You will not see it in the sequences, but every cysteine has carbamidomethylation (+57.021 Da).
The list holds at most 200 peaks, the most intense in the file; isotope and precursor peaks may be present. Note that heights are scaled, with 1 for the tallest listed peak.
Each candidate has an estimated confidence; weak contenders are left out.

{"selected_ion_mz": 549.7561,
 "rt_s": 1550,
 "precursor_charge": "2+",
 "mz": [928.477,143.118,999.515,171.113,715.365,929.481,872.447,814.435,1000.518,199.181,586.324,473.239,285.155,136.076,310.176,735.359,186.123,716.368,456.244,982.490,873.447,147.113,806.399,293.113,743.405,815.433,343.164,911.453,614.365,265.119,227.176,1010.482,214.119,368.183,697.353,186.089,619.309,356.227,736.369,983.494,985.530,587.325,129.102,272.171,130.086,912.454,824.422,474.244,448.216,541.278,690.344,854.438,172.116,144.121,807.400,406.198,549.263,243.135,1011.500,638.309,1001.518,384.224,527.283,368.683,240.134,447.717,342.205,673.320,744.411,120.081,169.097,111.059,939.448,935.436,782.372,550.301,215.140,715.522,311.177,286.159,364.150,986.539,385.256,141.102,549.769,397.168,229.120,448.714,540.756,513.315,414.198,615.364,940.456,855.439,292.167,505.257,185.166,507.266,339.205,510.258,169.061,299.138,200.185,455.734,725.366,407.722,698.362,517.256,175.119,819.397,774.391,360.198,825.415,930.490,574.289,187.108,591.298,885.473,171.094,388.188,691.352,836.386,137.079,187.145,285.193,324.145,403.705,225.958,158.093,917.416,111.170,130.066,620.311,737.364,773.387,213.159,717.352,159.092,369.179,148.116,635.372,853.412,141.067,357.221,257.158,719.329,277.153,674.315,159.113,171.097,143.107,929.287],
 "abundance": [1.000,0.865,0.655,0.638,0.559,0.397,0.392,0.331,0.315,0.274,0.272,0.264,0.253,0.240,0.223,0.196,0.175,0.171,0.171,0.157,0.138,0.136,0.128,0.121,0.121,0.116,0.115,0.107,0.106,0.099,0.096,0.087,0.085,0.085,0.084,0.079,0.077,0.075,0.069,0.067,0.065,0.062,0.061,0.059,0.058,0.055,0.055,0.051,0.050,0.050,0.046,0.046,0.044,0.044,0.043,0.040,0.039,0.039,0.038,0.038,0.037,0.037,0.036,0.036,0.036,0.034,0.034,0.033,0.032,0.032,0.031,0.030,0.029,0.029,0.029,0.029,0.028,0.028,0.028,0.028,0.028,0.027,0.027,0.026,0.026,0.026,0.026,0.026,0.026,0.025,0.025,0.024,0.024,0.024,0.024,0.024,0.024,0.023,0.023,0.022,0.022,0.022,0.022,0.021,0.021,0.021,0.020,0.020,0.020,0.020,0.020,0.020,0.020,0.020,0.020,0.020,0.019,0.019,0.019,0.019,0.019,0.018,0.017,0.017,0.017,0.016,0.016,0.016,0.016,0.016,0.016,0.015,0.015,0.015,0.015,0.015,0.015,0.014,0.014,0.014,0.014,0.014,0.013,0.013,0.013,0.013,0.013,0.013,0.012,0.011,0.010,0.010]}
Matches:
1. YEAPMFNAR 0.90
Molecular formula: C49H71N13O14S
Calculated monoisotopic mass: 1097.4964 Da
Precursor mass error: +1.1 ppm
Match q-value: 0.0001
Neutral mass: 1097.498 Da
Fragment matches: 175.12 [y1], 360.20 [y3], 507.27 [y4], 638.31 [y5], 735.36 [y6], 368.18 [y6++], 806.40 [y7], 403.71 [y7++], 935.44 [y8], 293.11 [b2], 364.15 [b3], 158.09 [y1-NH3], 917.42 [y8-H2O], 265.12 [a2], 540.76 [prec-H2O++], 120.08 [imm. F], 136.08 [imm. Y], 137.08 [imm. Y 13C], 368.68 [y6++ 13C], 807.40 [y7 13C]
Probable second peptide in the scan: VANVELYYK/2 at m/z 549.79, with 147.11 [y1], 171.11 [b2], 285.16 [b3], 310.18 [y2], 384.22 [b4], 473.24 [y3], 586.32 [y4], 715.37 [y5], 814.44 [y6], 928.48 [y7], 999.52 [y8]

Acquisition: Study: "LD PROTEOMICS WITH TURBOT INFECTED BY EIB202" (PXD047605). The specimen is from Scophthalmus maximus. Sample conditions: material: liver lipid droplets; time: 48 hours post-injection; treatment: PBS injection (control). Proteins were subjected to digestion with trypsin. Acquisition details: instrument Q Exactive HF, fragmentation HCD.